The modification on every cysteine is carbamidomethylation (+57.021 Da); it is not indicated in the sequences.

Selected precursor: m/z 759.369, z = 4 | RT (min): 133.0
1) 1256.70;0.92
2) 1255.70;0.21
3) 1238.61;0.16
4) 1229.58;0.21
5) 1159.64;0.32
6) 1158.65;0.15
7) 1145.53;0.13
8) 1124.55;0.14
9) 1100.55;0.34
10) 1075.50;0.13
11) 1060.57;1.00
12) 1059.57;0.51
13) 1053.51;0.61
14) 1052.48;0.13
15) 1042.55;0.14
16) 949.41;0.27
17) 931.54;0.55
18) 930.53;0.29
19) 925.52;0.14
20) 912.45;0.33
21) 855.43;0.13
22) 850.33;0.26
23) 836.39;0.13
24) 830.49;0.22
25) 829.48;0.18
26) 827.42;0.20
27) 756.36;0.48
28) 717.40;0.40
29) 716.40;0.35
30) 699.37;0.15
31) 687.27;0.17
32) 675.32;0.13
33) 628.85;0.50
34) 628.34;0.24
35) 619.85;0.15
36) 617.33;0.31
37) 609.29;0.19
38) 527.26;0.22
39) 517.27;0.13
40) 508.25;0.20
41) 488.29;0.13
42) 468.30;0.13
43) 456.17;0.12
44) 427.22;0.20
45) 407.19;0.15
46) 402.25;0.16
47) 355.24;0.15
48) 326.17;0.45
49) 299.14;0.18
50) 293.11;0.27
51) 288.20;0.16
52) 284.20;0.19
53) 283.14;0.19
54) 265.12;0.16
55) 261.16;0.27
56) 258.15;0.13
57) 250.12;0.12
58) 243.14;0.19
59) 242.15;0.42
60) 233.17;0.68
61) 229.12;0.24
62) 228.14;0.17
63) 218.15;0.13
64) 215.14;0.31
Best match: LGLALNYSVFYYEIQNAPEQACHLAK, carrying a sodium ion in place of a proton (+21.982 Da) at an undetermined site (0.40) or another sequence or form (0.60)
Precursor neutral mass: 3033.447 Da
Peak identities: 218.15 y2; 242.15 int(GLA); 283.14 int(NAP); 284.20 b3; 355.24 b4; 468.30 y4; 527.26 y9^2; 675.32 y12-NH3^2; 699.37 y6; 827.42 y7; 931.54 b9; 1052.48 y17^2; 1053.51 y9; 1060.57 b10-H2O; 1124.55 y10; 1145.53 y19^2; 1238.61 y11

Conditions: Species sampled: Felis catus. The sample: material: brain tissue; health: healthy. The digesting enzyme was trypsin. For these measurements the instrument was Q Exactive HF and fragmentation was done by HCD.